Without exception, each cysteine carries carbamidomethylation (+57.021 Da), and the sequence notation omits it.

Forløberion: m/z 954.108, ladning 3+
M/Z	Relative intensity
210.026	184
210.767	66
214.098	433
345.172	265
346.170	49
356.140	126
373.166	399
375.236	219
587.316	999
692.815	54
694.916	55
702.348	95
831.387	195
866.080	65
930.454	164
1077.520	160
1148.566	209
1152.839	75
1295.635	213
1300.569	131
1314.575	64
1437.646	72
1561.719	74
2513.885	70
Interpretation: WWVSNDHEFVHQFAFVEDPDVTR
Confidence in the match: 99%
Chemical formula: C133H178N34O38
Theoretical neutral mass: 2859.3041 Da
Intensity explained: 70%
Bonds covered: 11 of 22
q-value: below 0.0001
Source protein: Uncharacterized protein (LtaPh_3307500, A0A640KQZ2)
Labelled peaks:
345.17  a2
373.17  b2
375.24  y3
587.32  y5
702.35  y6
831.39  y7
930.45  y8
1077.52  y9
1148.57  y10
1295.64  y11
1300.57  b10
1437.65  b11

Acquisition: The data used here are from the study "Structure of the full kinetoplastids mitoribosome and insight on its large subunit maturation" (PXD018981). The study covers Leishmania tarentolae and Trypanosoma cruzi cruzi. The sample was digested using trypsin. Acquisition was done on Q Exactive.